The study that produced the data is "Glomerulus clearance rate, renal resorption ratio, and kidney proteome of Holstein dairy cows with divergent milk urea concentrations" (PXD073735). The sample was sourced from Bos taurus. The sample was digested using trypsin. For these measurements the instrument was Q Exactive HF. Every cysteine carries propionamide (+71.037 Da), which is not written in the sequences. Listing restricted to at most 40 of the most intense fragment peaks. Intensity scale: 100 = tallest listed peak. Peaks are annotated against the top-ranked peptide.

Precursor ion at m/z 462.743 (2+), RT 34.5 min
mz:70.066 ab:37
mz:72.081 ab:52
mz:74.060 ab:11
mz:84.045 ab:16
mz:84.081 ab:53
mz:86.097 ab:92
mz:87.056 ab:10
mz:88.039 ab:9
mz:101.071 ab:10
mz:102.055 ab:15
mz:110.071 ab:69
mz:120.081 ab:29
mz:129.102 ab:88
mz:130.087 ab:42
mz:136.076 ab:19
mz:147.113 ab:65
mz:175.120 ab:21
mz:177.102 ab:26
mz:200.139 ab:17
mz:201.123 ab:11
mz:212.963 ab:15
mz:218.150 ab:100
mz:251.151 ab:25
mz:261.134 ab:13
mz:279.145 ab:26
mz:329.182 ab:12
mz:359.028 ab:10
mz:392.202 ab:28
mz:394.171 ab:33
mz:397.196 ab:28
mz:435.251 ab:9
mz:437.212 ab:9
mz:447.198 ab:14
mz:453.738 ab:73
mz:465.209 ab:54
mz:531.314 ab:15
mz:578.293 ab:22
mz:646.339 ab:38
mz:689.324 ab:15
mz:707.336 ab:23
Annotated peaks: 147.113: y1 +K | 218.150: y2 +A | 531.314: y5 +ALE | 646.339: y6 +D | 392.202: y7 2+ +H | 279.145: b2 +[+27.9949]-LH | 394.171: b3 +D | 465.209: b4 +A | 578.293: b5 +L | 707.336: b6 +E | 129.102: y1-H2O | 130.087: y1-NH3 | 200.139: y2-H2O | 201.123: y2-NH3 | 329.182: y3-H2O | 261.134: b2-H2O | 447.198: b4-H2O | 689.324: b6-H2O | 251.151: a2 | 437.212: a4 | 453.738: precursor-H2O 2+ | 84.045: E-H2O immonium | 84.081: K-NH3 immonium | 86.097: L/I immonium | 88.039: D immonium | 102.055: E immonium | 110.071: H immonium
Candidate sequences: {"[+27.9949]-LHDALEAK": "90%"}
Modifications: formylation on the N-terminus; Chemical formula: C40H65N11O14; Calculated mass: 923.4712 Da; Taxon: Bos taurus; Order not shown by the fragments: none